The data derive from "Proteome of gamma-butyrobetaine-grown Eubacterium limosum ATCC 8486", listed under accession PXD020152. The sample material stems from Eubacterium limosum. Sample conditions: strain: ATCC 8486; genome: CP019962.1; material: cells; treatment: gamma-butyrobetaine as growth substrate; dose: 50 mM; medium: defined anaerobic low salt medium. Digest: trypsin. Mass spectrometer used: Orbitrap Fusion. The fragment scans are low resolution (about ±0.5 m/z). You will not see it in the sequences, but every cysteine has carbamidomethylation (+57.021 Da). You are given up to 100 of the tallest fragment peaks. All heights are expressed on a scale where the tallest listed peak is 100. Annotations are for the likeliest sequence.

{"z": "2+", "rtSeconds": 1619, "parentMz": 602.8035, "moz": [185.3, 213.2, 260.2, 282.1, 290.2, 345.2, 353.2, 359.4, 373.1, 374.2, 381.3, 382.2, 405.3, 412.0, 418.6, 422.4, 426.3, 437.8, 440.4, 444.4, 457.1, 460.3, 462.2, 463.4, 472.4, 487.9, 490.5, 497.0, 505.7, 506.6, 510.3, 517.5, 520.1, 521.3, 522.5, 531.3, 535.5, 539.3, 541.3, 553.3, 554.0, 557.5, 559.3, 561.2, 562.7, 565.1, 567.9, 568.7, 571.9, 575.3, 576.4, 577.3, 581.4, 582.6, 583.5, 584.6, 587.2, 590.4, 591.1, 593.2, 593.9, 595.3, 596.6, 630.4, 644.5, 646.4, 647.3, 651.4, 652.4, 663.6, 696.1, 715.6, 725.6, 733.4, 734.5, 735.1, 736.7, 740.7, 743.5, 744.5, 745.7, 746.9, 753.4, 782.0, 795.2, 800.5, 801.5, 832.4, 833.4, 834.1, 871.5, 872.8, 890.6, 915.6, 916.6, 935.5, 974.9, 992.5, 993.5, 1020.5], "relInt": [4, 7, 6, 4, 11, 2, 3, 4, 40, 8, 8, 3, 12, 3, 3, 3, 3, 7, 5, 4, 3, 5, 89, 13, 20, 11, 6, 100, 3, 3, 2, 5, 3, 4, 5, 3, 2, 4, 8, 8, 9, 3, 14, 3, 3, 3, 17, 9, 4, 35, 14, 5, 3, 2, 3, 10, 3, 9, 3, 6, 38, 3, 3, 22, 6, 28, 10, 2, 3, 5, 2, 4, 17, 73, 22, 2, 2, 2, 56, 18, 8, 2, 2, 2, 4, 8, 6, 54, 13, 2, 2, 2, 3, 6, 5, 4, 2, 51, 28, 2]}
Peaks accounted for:
m/z 290.2: y2 +DR
m/z 405.3: y3 +D
m/z 462.2: y4 +G
m/z 575.3: y5 +L
m/z 646.4: y6 +A
m/z 733.4: y7 +S
m/z 832.4: y8 +V
m/z 992.5: y9 +C
m/z 497.0: y9++
m/z 213.2: b2 +VL
m/z 373.1: b3 +C
m/z 472.4: b4 +V
m/z 559.3: b5 +S
m/z 630.4: b6 +A
m/z 743.5: b7 +L
m/z 800.5: b8 +G
m/z 915.6: b9 +D
m/z 487.9: y9-H2O++
m/z 541.3: b5-H2O
m/z 345.2: a3
m/z 593.9: precursor-H2O++
m/z 374.2: b3 isotope
m/z 463.4: y4 isotope
m/z 576.4: y5 isotope
m/z 647.3: y6 isotope
m/z 734.5: y7 isotope
m/z 744.5: b7 isotope
m/z 833.4: y8 isotope
m/z 993.5: y9 isotope
Candidate sequences:
- VLCVSALGDDR, probability 0.99
Formula: C49H85N15O18S
Theoretical neutral mass: 1203.5918 Da
Error: +0.6 ppm
Species: Eubacterium limosum
Precursor neutral mass: 1203.592 Da